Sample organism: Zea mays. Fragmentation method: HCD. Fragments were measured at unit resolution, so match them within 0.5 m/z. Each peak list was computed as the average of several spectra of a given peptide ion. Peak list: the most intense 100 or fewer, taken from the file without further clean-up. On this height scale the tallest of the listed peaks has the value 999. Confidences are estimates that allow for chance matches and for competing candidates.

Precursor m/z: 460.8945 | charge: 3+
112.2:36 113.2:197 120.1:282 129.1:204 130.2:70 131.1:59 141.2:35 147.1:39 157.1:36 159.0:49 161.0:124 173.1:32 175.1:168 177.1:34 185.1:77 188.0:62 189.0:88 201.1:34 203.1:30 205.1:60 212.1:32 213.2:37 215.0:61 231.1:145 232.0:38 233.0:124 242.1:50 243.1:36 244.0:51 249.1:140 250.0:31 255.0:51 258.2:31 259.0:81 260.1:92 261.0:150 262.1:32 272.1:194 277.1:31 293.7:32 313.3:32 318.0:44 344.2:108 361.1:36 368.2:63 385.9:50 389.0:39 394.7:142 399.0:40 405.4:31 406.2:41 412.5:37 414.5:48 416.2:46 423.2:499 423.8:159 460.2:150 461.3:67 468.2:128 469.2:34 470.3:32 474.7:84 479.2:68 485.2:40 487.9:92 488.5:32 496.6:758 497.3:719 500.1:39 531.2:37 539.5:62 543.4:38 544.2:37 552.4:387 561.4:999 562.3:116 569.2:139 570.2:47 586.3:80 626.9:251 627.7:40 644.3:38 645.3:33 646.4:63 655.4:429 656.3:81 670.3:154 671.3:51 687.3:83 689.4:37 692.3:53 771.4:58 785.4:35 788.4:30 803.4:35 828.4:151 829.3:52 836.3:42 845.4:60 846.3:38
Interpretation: AGMEFGTTTGRPR (0.99)
PTMs: none
Explained intensity: 50%
Bonds covered: 11 of 12
Protein match: Adenylosuccinate synthetase, chloroplastic (PURA, O24578)
Location: 352-364
Organism: Zea mays
Order not fixed by the main ion series: G10-R11
Peak assignments:
- 175.1: y1
- 272.1: y2
- 485.2: y4
- 586.3: y5
- 687.3: y6
- 344.2: y6++
- 788.4: y7
- 394.7: y7++
- 845.4: y8
- 423.2: y8++
- 496.6: y9++
- 561.4: y10++
- 626.9: y11++
- 655.4: y12++
- 129.1: b2
- 260.1: b3
- 670.3: y6-NH3
- 487.9: y9-H2O++
- 552.4: y10-H2O++
- 468.2: y4-NH3 or b10-H2O++
- 120.1: imm F
- 671.3: y6-NH3 13C
- 846.3: y8 13C